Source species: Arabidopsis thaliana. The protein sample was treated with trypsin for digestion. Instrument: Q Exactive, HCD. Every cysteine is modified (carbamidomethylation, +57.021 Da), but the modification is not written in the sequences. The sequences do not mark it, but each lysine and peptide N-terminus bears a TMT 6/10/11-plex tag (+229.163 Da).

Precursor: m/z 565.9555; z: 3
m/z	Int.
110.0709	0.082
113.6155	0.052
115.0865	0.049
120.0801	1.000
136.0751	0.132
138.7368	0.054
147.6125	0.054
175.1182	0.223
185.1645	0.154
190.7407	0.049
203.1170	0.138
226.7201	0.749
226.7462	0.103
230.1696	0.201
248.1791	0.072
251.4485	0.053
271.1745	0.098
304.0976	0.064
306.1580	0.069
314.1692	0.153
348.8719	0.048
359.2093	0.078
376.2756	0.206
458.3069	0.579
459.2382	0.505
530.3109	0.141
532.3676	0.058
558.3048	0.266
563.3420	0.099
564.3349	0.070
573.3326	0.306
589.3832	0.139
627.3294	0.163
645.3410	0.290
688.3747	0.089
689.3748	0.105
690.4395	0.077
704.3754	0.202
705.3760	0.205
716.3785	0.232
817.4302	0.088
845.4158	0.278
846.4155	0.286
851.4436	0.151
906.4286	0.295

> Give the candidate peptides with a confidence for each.
DNVSAEFMDGILR (near certain, 99%)

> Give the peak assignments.
y1: 175.1182
y4: 458.3069
y5: 573.3326
y6: 704.3754
y7: 851.4436
b2: 459.2382
b3: 558.3048
b4: 645.3410
b5: 716.3785
b6: 845.4158
y2-NH3: 271.1745
b4-H2O: 627.3294
a3: 530.3109
a5: 688.3747
a6: 817.4302
int. MDG: 304.0976
immonium F: 120.0801
cleaved tag: 230.1696
b6 isotope: 846.4155